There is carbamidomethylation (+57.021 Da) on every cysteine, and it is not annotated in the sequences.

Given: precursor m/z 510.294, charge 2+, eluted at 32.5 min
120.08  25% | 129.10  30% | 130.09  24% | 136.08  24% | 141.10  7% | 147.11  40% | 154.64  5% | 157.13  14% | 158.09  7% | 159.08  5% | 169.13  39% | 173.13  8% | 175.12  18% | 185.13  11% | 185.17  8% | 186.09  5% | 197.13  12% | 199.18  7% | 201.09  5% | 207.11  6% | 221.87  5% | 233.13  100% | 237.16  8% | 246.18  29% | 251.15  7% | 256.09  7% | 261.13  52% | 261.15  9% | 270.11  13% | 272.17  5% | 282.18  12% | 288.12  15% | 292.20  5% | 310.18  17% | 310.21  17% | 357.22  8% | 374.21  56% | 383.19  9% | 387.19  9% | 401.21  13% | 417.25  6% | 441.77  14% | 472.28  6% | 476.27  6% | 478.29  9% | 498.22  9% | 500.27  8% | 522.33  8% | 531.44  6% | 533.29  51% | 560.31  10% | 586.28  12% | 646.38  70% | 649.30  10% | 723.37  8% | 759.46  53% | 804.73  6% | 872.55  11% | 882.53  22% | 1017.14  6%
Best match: M[Oxidation]LLIGTEVK (confidence 0.99)
Matched intensity: 61%
Bond coverage: 7 of 8
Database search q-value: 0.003
Observed mass: 1018.573 Da
Residues whose order the peaks leave open: T6-E7
Ions assigned:
129.10: y1-H2O
130.09: y1-NH3
147.11: y1
159.08: internal-GT
197.13: b2-CH4SO
233.13: a2
246.18: y2
261.13: b2
270.11: internal-GTE-H2O
288.12: internal-GTE
310.21: b3-CH4SO
357.22: y3-H2O
374.21: b3
387.19: internal-GTEV
401.21: internal-IGTE
476.27: y4
478.29: precursor-CH4SO 2+
533.29: y5
646.38: y6
759.46: y7
872.55: y8

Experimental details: enzyme=trypsin. Instrument = Q Exactive HF; fragmentation = HCD.